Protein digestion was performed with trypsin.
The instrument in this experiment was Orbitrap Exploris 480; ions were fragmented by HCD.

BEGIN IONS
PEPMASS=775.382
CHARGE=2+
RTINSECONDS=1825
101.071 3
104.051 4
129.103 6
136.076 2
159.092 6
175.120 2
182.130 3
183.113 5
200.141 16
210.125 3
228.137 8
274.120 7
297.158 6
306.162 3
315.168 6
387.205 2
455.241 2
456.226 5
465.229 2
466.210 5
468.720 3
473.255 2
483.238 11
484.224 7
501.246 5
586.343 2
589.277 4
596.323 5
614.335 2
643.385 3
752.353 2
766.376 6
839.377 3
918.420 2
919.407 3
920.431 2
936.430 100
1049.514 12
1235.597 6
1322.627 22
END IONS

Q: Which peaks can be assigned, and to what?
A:
101.07: a1
104.05: immonium M
136.08: immonium Y
159.09: immonium W
175.12: y1
200.14: a2
210.13: b2-H2O
228.14: b2
274.12: internal-SW
297.16: b3-H2O
306.16: y2
315.17: b3
387.21: internal-SWI
468.72: y8++
473.26: a4
483.24: b4-H2O
484.22: b4-NH3
501.25: b4
586.34: a5
589.28: y5
596.32: b5-H2O
614.34: b5
752.35: y6
766.38: prec-H2O++
839.38: y7
918.42: y8-H2O
919.41: y8-NH3
936.43: y8
1049.51: y9
1235.60: y10
1322.63: y11

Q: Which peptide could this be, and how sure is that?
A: QVSWIPSYGPEMR
Confidence in the match: 99%

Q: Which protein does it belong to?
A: 2-oxoglutarate oxidoreductase (DEACI_2536, A0A8S0XC69), residues 32 to 44.

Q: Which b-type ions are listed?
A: b2, b3, b4 and b5.

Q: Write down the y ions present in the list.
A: y1, y2, y5, y6, y7, y8, y9, y10 and y11.